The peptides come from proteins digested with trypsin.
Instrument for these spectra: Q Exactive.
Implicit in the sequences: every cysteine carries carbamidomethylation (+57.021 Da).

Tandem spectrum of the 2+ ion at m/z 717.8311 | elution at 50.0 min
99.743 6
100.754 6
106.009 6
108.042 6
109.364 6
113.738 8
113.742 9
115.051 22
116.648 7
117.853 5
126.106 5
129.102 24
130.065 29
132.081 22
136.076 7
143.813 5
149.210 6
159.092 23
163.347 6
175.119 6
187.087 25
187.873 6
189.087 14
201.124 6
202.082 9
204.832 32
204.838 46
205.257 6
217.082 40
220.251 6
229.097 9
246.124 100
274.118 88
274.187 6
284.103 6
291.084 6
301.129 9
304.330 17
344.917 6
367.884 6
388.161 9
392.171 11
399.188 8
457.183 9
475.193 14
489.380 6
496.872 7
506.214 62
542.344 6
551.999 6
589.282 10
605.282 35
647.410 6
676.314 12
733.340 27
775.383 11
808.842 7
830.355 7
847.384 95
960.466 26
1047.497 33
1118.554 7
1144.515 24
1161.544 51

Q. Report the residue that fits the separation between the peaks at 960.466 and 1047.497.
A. Spacing 87.031 -> serine (S), residue mass 87.032.

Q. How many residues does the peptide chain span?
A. It contains 12 residues.

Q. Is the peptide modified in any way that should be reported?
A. No, there is none to report.

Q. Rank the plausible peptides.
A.
1. SWNSLNQVNCGR [99%]

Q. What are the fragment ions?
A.
ion	m/z
imm. W	159.092
y1	175.119
internal-SL	201.124
internal-NS	202.082
a2	246.124
b2	274.118
internal-WN	301.129
b3	388.161
y3	392.171
b4-H2O	457.183
b4	475.193
y4	506.214
y5	605.282
y6	733.340
y7-NH3	830.355
y7	847.384
y8	960.466
y9	1047.497
y10-NH3	1144.515
y10	1161.544

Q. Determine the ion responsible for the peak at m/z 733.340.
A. Peak at m/z 733.340, assigned y6: the last 6 residues (QVNCGR), charge 1+.